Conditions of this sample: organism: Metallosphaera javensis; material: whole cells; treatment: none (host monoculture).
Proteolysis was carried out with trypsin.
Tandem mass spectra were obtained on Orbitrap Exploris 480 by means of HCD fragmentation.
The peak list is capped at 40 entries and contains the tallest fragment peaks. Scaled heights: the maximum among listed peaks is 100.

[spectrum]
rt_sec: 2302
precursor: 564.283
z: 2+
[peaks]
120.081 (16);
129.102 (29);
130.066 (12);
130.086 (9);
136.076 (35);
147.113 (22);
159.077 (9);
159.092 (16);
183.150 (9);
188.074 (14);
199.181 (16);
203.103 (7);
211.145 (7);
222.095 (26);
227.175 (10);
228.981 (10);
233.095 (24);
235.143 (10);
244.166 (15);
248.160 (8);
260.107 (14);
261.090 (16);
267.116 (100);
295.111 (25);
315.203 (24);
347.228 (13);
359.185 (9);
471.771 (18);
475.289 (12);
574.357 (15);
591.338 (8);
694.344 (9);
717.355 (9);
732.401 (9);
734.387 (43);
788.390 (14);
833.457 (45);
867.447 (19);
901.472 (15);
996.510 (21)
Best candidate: MYVC(cam)VQSLK, probability 99%
PTMs: carbamidomethylation on C4
Calculated mass: 1126.5515 Da
Backbone bonds with an ion: 7 of 8
Fragment ions:
267.12: a2
833.46: y7
734.39: y6
136.08: imm. Y
129.10: y1-H2O
295.11: b2
147.11: y1
996.51: y8
574.36: y5
260.11: internal VC(cam)
347.23: y3
475.29: y4
359.19: y6-NH3^2
130.09: y1-NH3
717.36: y6-NH3